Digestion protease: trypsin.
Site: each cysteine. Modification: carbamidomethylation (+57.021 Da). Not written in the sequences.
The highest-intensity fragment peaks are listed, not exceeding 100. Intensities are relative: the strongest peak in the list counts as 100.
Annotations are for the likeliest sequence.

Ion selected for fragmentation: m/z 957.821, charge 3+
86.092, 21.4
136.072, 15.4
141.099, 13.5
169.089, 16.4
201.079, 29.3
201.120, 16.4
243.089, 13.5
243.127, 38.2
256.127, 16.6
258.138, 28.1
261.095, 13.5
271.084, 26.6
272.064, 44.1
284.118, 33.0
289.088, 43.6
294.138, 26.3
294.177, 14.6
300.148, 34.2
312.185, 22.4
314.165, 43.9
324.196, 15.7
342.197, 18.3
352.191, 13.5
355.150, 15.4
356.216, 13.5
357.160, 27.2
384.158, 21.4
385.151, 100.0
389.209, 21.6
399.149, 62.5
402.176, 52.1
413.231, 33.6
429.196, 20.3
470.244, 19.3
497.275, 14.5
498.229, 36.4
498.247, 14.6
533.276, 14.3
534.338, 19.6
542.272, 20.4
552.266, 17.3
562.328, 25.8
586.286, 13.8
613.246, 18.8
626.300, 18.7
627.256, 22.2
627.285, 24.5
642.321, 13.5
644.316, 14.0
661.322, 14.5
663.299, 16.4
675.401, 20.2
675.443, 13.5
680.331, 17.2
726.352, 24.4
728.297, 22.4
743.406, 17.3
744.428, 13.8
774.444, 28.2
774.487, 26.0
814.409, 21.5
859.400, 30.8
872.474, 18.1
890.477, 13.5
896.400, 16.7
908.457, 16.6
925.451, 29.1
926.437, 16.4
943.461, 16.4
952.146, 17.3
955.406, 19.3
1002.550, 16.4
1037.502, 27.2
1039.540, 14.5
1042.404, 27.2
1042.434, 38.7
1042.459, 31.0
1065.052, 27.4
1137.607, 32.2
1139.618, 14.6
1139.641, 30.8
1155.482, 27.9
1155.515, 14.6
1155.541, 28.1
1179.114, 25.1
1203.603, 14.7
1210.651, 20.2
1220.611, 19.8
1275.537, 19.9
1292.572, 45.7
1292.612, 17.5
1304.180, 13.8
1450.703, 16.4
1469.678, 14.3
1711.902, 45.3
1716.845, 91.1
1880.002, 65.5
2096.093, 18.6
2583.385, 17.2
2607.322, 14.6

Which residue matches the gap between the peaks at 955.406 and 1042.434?
The spacing comes out at 87.028. That corresponds to serine (S), residue mass 87.032.

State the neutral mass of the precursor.
Computed: 2870.441 Da. Method: (m/z − 1.00728) × 3.

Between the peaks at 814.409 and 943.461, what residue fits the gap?
Peak-to-peak difference 129.052; matches glutamate (E), residue mass 129.043.

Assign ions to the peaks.
y3 +NQK 389.209, y5 +QY 680.331, y7 +CD 955.406, y8 +S 1042.434, y9 +L 1155.515, y10 +H 1292.572, y14 1716.845, y15++ +V 908.457, y18++ +AEL 1065.052, y20++ +EV 1179.114, y22 +LL 2583.385, b3 +QCL 402.176, b5 +LE 644.316, b7 +VA 814.409, b8 +E 943.461, y5-NH3 663.299, y10-NH3 1275.537, b2-H2O 271.084, b3-NH3 385.151, b4-NH3 498.229, b5-H2O 626.300, b5-NH3 627.285, b6-NH3 726.352, b8-H2O 925.451, b8-NH3 926.437, b10-H2O 1137.607, prec-NH3+++ 952.146

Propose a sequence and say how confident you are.
QCLLEVAELVPITLHLSCDQYNQK
Certainty: secure, 99%
Next best: none

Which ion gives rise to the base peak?
m/z 385.151: b3-NH3, the first 3 residues (QCL), charge 1+ after loss of ammonia.

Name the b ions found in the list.
b3, b5, b7 and b8.